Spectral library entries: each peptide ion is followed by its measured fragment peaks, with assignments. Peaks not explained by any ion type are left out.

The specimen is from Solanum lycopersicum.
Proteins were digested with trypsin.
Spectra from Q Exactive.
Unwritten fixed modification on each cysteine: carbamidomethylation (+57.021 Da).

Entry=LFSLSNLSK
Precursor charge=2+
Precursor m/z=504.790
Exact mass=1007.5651
120.0810:10000 imm(F)
129.1023:989 y1-H2O
130.0863:390 y1-NH3
147.1126:662 y1
173.1283:626 internal SL-CO
201.1234:926 internal SL
202.0830:727 internal SN
207.1129:177 internal FS-CO
228.1336:315 internal NL
233.1649:6914 a2
234.1448:1102 y2
235.1073:311 internal FS
261.1596:1586 b2
297.1550:127 internal LSN-H2O
315.1665:693 internal LSN
330.1815:490 b3-H2O
347.2278:795 y3
348.1915:318 b3
365.7086:102 y7-H2O++
402.1988:627 internal SLSN
444.2453:155 y4-NH3
461.2717:822 b4
548.3030:1881 b5
661.3878:1212 y6
730.4098:481 y7-H2O
731.3951:322 y7-NH3
748.4189:6406 y7
758.4030:285 b7-NH3
877.4772:562 y8-H2O
895.4884:1768 y8
Confidence in the match: high, 99%

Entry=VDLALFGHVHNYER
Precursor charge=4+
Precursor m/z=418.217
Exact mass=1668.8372
110.0716:5698 imm(H)
120.0811:4585 imm(F)
136.0760:527 imm(Y)
157.1335:3103 internal LA-CO
167.0921:1396 internal GH-CO
175.1191:3740 y1
185.1286:881 internal LA
187.1082:1768 a2
195.0881:1917 internal GH
201.1235:10000 internal DL-CO
209.1403:566 internal HV-CO
215.1037:1248 b2
229.1178:3682 internal DL
237.1355:670 internal HV
300.1564:1294 internal DLA
342.1566:2140 internal FGH
359.6693:585 y5++
441.2225:492 internal FGHV
467.2233:463 y3
477.7326:2059 y7++
506.2421:2352 y8++
579.7751:2944 y9++
581.2694:2452 y4
636.3214:864 y10++
671.8361:570 y11++
718.3269:6909 y5
817.3940:5132 y6
1011.4742:596 y8
1012.4797:648 y8 iso1
1158.5470:652 y9
Confidence in the match: high, 99%